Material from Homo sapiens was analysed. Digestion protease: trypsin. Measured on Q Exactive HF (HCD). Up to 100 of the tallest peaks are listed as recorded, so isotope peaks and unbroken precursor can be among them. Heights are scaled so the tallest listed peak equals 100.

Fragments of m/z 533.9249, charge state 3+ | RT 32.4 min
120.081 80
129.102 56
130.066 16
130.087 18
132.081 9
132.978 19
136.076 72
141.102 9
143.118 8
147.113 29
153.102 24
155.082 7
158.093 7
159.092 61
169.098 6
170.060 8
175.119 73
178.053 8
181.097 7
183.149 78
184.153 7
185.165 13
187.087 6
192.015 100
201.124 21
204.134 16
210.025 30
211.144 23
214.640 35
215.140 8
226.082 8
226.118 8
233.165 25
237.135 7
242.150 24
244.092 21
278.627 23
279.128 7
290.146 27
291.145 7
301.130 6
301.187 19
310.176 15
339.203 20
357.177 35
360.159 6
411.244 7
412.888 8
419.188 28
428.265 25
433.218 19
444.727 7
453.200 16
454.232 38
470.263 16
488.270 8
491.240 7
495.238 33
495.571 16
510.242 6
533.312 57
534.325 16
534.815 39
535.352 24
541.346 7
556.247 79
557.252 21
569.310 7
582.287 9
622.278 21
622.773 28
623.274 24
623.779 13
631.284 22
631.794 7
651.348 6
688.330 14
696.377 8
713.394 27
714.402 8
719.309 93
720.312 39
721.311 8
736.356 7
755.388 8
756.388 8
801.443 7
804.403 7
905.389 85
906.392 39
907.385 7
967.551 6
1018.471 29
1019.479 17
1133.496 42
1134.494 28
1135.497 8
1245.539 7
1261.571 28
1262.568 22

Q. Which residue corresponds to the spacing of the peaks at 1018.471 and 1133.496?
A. Difference 115.025, in line with aspartate (D) (residue mass 115.027).

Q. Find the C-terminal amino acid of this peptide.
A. R = arginine.

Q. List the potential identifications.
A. (cam)-APIQDIWYHEDR - probable, 90%

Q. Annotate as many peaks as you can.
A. 175.119 y1, 290.146 y2, 419.188 y3, 556.247 y4, 278.627 y4++, 719.309 y5, 360.159 y5++, 905.389 y6, 453.200 y6++, 1018.471 y7, 1133.496 y8, 631.284 y9++, 736.356 y11++, 491.240 y11+++, 226.118 b2, 339.203 b3, 582.287 b5, 158.093 y1-NH3, 622.278 y9-H2O++, 622.773 y9-NH3++, 183.149 int. PI-CO, 211.144 int. PI, 242.150 int. IQ, 244.092 int. QD, 301.130 int. YH, 357.177 int. IQD, 454.232 int. PIQD, 470.263 int. IQDI, 136.076 immonium Y, 159.092 immonium W, 184.153 int. PI-CO isotope, 279.128 y4++ isotope, 557.252 y4 isotope, 623.274 y9-NH3++ isotope, 623.779 y9-NH3++ 2nd isotope, 720.312 y5 isotope, 721.311 y5 2nd isotope, 906.392 y6 isotope, 1019.479 y7 isotope, 1134.494 y8 isotope, 1135.497 y8 2nd isotope